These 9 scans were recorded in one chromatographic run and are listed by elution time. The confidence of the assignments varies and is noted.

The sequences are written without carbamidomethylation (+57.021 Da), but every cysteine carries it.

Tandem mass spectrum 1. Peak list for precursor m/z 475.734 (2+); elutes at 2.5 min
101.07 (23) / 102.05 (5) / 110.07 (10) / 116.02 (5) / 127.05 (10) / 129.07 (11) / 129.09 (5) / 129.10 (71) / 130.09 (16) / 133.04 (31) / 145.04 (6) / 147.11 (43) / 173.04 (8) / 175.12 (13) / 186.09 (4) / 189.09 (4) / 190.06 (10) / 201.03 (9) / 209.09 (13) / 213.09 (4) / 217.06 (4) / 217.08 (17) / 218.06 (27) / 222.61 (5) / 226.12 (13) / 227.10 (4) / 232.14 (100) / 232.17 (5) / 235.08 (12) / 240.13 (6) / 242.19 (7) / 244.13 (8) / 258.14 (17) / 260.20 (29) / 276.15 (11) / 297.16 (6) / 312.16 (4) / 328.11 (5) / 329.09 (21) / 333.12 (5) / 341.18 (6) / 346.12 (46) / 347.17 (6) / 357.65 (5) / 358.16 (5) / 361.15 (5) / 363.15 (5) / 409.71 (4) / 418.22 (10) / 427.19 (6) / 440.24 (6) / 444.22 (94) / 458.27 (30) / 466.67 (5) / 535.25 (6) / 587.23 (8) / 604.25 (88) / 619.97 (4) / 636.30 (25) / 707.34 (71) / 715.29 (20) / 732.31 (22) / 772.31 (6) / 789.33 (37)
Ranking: no peptide assigned
Precursor neutral mass: 949.453 Da
Some peaks fit a peptide that may have been co-isolated: CGQCPDGR/2 at m/z 475.18, with y1 175.12, b2 218.06, y2 232.14, b3 346.12, y3 347.17, y4 444.22, y5 604.25, y6 732.31, y7 789.33

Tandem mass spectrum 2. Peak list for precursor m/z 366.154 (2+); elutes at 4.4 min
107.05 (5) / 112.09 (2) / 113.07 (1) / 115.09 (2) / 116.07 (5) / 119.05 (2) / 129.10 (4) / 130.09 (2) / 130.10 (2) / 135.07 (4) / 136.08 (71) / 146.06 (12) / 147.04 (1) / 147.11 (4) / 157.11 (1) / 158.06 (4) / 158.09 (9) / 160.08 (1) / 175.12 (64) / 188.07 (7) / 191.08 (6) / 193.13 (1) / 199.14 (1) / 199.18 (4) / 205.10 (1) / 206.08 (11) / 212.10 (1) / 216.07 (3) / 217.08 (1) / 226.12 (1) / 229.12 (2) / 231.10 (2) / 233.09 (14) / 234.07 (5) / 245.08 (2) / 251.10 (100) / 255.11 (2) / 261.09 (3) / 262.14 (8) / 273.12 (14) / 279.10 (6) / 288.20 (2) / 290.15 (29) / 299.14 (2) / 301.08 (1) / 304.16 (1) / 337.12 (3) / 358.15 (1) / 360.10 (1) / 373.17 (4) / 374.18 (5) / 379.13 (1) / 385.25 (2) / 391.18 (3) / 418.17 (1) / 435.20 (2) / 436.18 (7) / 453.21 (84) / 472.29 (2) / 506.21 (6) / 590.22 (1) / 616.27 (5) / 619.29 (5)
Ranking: no peptide assigned
Precursor neutral mass: 730.293 Da

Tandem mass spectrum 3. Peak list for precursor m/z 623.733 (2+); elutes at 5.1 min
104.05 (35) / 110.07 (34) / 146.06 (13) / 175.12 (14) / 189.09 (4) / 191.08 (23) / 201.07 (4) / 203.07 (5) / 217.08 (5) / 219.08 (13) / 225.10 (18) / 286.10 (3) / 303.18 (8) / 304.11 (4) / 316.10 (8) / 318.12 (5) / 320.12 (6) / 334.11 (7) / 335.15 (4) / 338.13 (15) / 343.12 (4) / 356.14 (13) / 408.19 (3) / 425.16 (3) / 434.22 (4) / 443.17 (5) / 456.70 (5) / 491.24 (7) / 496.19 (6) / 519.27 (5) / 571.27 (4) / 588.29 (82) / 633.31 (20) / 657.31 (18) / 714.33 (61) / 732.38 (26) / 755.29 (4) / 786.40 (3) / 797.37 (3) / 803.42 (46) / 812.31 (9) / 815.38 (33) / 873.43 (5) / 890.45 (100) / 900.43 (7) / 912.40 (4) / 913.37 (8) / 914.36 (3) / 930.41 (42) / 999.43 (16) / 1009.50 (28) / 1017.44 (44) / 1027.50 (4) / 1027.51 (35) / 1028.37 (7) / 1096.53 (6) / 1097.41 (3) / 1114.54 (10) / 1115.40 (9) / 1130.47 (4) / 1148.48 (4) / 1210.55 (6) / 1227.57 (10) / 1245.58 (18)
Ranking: unassigned
Precursor neutral mass: 1245.451 Da

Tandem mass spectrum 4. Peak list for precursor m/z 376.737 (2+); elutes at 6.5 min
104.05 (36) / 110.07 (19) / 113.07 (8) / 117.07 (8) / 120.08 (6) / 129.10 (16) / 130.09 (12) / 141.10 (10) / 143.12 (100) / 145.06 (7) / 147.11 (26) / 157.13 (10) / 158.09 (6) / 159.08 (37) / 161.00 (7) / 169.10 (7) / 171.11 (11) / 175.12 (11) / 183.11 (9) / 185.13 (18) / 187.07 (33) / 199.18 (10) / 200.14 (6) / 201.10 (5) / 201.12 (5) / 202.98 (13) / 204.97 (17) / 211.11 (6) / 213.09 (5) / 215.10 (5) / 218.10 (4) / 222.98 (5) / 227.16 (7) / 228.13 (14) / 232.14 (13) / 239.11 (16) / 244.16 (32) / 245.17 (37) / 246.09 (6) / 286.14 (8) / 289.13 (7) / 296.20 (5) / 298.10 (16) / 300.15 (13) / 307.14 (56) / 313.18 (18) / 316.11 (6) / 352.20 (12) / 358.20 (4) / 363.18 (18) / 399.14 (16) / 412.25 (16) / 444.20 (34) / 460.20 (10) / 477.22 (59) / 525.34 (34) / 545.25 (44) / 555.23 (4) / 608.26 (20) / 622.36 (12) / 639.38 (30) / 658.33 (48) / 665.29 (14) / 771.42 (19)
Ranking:
1. KSPVPPK [0.25]
Precursor neutral mass: 751.459 Da
Fragment matches:
129.10,y1-H2O
130.09,y1-NH3
147.11,y1
244.16,y2
313.18,b3
412.25,b4

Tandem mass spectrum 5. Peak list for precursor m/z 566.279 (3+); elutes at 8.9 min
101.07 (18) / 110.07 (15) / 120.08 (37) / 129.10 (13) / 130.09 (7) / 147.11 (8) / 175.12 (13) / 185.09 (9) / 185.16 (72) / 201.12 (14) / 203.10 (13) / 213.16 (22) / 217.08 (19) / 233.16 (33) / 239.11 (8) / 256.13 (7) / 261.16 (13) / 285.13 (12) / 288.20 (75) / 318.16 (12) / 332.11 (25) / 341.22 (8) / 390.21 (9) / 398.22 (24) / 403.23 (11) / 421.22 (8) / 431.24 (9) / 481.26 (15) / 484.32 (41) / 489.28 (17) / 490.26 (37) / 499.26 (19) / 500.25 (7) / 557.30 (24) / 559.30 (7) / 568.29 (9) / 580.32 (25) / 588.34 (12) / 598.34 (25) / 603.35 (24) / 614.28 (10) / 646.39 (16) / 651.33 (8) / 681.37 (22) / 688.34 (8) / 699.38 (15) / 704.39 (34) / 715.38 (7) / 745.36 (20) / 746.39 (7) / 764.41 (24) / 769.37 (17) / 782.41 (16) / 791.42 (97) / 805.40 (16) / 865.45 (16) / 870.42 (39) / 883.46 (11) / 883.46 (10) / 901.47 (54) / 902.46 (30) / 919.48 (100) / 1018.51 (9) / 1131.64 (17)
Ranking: no confident match
Precursor neutral mass: 1695.815 Da

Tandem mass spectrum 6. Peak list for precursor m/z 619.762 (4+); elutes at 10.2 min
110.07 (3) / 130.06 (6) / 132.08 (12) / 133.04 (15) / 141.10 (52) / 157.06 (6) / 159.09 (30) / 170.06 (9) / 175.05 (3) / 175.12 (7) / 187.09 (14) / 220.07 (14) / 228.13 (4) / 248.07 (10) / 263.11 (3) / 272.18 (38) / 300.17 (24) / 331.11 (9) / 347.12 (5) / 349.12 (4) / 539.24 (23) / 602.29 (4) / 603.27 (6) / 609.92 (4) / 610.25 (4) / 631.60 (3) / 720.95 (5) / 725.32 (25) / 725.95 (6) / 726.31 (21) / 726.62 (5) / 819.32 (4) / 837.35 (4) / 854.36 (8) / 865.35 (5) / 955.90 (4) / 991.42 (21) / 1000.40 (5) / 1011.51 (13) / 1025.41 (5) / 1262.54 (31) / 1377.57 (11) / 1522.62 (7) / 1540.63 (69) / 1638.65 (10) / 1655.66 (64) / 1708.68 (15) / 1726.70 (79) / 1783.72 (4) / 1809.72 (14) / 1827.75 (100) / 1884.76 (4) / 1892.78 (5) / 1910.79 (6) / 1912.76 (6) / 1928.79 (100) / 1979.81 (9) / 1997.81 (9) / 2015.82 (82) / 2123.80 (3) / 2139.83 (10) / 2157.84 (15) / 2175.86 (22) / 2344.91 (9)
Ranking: unidentified
Precursor neutral mass: 2475.019 Da

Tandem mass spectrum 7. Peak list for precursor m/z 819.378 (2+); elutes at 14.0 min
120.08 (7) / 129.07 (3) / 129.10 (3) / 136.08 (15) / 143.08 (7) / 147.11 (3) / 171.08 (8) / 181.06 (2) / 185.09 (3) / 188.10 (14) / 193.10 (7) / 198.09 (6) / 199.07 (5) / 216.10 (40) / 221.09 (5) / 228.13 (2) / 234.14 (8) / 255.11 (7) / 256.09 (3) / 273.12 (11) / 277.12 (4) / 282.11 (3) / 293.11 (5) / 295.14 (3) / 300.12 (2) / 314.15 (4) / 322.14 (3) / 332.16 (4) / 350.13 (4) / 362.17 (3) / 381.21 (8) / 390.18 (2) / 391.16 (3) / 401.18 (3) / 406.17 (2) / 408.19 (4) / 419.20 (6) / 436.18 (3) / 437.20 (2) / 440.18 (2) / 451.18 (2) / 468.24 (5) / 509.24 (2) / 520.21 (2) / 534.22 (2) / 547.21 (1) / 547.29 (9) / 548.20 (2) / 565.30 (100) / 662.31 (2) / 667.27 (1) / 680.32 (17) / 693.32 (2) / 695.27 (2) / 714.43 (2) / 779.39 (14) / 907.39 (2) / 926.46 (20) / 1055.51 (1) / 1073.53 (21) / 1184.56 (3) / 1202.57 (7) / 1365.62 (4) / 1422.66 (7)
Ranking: no peptide assigned
Precursor neutral mass: 1636.741 Da

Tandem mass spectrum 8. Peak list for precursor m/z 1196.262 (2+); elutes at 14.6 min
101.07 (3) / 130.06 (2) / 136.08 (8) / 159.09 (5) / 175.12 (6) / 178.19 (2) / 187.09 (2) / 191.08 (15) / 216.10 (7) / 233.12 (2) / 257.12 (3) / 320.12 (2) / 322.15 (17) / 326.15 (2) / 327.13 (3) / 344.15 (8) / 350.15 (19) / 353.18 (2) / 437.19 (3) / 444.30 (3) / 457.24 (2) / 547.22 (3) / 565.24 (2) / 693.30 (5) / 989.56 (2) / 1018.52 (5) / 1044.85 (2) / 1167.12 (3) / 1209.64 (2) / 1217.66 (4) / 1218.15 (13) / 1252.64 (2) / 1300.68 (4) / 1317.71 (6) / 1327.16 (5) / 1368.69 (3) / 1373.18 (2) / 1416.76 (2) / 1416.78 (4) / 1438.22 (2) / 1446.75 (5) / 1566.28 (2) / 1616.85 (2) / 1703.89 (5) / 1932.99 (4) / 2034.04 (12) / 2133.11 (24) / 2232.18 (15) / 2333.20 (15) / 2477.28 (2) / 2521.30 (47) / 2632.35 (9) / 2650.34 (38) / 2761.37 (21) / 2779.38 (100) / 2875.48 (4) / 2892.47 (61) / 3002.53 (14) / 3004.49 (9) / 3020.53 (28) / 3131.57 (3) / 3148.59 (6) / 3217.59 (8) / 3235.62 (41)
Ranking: unknown
Precursor neutral mass: 2390.509 Da

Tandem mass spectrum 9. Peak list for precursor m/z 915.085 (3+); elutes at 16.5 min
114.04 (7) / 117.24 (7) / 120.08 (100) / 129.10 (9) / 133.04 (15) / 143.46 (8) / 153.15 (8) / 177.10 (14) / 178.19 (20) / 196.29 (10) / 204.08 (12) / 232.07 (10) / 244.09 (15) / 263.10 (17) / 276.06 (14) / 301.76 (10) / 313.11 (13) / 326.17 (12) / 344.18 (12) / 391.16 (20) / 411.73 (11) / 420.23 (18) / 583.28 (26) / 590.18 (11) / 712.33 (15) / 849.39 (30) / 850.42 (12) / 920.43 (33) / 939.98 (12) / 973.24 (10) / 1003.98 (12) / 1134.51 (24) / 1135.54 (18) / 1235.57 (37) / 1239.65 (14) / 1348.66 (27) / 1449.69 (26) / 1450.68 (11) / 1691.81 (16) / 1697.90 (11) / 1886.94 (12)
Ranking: unknown
Precursor neutral mass: 2742.233 Da

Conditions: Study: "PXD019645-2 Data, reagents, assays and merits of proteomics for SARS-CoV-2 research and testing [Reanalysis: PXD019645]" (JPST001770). Protease: trypsin. The instrument was Orbitrap Fusion Lumos.